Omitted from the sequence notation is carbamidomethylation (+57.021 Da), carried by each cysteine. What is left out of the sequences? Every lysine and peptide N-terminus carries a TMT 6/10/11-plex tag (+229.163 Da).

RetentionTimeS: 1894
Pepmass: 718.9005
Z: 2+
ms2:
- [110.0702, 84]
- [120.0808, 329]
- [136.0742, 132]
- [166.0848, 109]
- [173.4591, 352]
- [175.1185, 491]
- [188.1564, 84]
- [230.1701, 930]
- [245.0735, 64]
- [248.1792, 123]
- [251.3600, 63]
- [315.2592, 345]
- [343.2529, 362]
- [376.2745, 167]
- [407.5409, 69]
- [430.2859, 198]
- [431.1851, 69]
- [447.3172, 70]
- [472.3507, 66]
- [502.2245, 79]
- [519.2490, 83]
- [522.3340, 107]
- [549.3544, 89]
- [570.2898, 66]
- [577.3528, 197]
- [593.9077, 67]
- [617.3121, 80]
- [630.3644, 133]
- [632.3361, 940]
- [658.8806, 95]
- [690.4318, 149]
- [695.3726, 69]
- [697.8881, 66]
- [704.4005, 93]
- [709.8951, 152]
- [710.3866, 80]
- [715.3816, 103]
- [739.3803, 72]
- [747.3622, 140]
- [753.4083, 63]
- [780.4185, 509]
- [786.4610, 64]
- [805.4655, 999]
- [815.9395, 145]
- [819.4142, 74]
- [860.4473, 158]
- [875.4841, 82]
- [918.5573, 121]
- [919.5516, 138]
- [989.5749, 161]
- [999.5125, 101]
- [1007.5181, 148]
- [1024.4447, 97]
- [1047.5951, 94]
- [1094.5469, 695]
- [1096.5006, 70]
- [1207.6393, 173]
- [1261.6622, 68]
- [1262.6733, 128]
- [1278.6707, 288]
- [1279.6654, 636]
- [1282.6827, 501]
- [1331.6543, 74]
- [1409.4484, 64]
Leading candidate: ISFIDLAGSER - more likely than not; alternatively LSFIDLAGSER - less likely
Measured neutral mass: 1435.786 Da
Interpreted peaks (first sequence): [(120.0808, "imm. F"), (175.1185, "y1"), (230.1701, "cleaved tag"), (315.2592, "a1"), (343.2529, "b1"), (430.2859, "b2"), (431.1851, "y4-NH3"), (502.2245, "y5-NH3"), (519.2490, "y5"), (549.3544, "a3"), (577.3528, "b3"), (632.3361, "y6"), (690.4318, "b4"), (709.8951, "parent-H2O²⁺"), (710.3866, "parent-NH3²⁺"), (747.3622, "y7"), (805.4655, "b5"), (860.4473, "y8"), (918.5573, "b6"), (989.5749, "b7"), (1007.5181, "y9"), (1094.5469, "y10"), (1262.6733, "b10")]

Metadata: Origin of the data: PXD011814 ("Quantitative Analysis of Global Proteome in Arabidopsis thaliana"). This one is from Arabidopsis thaliana. For digestion, trypsin was used. Instrument: Q Exactive; fragmentation: HCD.